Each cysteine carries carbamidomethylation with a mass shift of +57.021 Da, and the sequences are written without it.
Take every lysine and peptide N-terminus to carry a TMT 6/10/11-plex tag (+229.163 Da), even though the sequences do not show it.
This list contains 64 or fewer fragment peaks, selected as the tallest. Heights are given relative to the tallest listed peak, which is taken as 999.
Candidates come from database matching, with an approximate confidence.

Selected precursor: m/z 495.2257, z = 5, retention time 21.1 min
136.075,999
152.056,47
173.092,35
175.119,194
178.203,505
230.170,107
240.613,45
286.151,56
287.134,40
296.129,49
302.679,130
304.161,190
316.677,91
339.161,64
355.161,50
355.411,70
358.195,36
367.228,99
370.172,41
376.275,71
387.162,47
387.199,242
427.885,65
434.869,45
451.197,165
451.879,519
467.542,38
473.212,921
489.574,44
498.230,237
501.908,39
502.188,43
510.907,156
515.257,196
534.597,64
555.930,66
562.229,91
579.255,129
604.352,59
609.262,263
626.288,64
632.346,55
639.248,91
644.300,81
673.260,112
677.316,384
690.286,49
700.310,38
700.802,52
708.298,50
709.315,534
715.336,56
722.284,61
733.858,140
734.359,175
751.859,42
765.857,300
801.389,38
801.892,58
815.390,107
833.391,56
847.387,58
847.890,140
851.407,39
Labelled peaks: y1+ at 175.119, y2+ at 304.161, y3+ at 451.197, y4+ at 579.255, y5+ at 708.298, b1+ at 367.228, b3+ at 632.346, b3++ at 316.677, b8+++ at 434.869, b9++ at 709.315, b9+++ at 473.212, b10++ at 765.857, b10+++ at 510.907, b11++ at 847.387, y2-H2O+ at 286.151, y2-NH3+ at 287.134, y3-CH4SO+ at 387.199, y4-CH4SO+ at 515.257, y4-NH3+ at 562.229, y5-CH4SO+ at 644.300, y5-H2O+ at 690.286, y6-CH4SO+ at 715.336, b9-H2O++ at 700.310, b9-NH3++ at 700.802, a3+ at 604.352, int. DRD at 387.162, int. DRDD at 502.188, immonium Y at 136.075, whole tag at 230.170
Proposed peptide: HQHM[+15.9949]HDRDDLYAEQM[+15.9949]ER
Confidence: secure, 99%
Mods: oxidation on M4 and oxidation on M15; Elemental formula: C98[13C]4H155N32[15N]O35S2; Precursor error: +0.5 ppm; Bonds covered: 11 of 16; Precursor neutral mass: 2471.092 Da; Stretches of unproven order: Q2-H3, M4-D8

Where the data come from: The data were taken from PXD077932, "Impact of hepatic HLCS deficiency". This one is from Mus musculus. Recorded for this sample: run type: fraction series; material: liver; genotype: Hlcs floxed; time: 24 h fasted; tmt mix: eGFP-injected control and iCre-injected Hlcs liver knockout; fraction: 18. Digestion enzyme: trypsin. Run on Orbitrap Fusion Lumos, fragmented with HCD.